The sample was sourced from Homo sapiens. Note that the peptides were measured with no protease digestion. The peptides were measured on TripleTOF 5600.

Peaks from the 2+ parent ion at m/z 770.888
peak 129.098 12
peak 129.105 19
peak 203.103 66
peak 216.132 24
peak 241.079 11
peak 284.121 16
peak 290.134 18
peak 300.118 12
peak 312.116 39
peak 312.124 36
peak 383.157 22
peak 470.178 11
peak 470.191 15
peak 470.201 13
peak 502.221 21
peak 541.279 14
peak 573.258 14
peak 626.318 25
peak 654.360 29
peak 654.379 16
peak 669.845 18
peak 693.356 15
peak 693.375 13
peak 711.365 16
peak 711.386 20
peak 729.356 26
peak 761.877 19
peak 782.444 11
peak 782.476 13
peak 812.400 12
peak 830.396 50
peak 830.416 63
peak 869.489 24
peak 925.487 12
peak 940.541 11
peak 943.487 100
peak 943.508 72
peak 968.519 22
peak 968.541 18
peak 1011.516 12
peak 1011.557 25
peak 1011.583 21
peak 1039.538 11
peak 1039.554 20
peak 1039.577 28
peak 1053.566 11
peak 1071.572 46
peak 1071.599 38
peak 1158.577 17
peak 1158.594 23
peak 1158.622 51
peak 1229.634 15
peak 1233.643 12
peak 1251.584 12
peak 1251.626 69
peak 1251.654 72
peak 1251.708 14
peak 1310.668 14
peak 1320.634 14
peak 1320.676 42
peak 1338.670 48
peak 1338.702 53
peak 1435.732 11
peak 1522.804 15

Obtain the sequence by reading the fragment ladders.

The precursor, m/z 770.888 with charge state 2+, has neutral mass 1539.761 Da.

y series, C-terminal residue first, counted from water plus a proton (19.018):
y2 203.103: +184.085 = possibly P + S
y3 290.134: +87.031 = S
y5 502.221: +212.087 = possibly D + P
y6 573.258: +71.037 = A
y7 729.356: +156.098 = R
y8 830.396: +101.040 = T
y9 943.487: +113.091 = L/I
y10 1071.572: +128.085 = K
y11 1158.622: +87.050 = S
End of the y ladder to MH+: 382.15 = residues not identified by this step

b series, read from the N-terminus, starting from a proton (1.007):
b2 241.079: +240.072 = possibly C + H
b3 312.116: +71.037 = A
b4 383.157: +71.041 = A
b5 470.191: +87.034 = S
b7 711.365: +241.174 = possibly K + L/I
b8 812.400: +101.035 = T
b9 968.519: +156.119 = R
b10 1039.554: +71.035 = A
b12 1251.626: +212.072 = possibly D + P
b13 1338.670: +87.044 = S
b14 1435.732: +97.062 = P
End of the b ladder to MH+ - H2O: 87.03 = S

Sequence with mass gaps: (240.072 Da)AASKLTRA(212.072 Da)SPS. L = Leu or Ile.

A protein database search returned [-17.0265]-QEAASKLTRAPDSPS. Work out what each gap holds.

240.072 Da is [-17.0265]-QE, whose residues add up to 240.075.
212.072 Da is PD, whose residues add up to 212.080.
Calculated mass 1539.753 Da; observed 1539.761 Da.

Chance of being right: 0.99
What each peak is: {"y(2)+ +PS": 203.103, "y(3)+ +S": 290.134, "y(5)+ +PD": 502.221, "y(6)+ +A": 573.258, "y(7)+ +R": 729.356, "y(8)+ +T": 830.396, "y(9)+ +L": 943.487, "y(10)+ +K": 1071.572, "y(11)+ +S": 1158.622, "y(12)+ +A": 1229.634, "b(2)+ +[-17.0265]-QE": 241.079, "b(3)+ +A": 312.116, "b(4)+ +A": 383.157, "b(5)+ +S": 470.191, "b(7)+ +KL": 711.365, "b(8)+ +T": 812.400, "b(9)+ +R": 968.519, "b(10)+ +A": 1039.554, "b(12)+ +PD": 1251.626, "b(12)++": 626.318, "b(13)+ +S": 1338.670, "b(13)++": 669.845, "b(14)+ +P": 1435.732, "y(9)-H2O+": 925.487, "y(10)-H2O+": 1053.566, "b(7)-H2O+": 693.356, "b(12)-H2O+": 1233.643, "b(13)-H2O+": 1320.634, "a(3)+": 284.121, "a(10)+": 1011.557, "a(13)+": 1310.668, "precursor-H2O++": 761.877, "internal PDS": 300.118}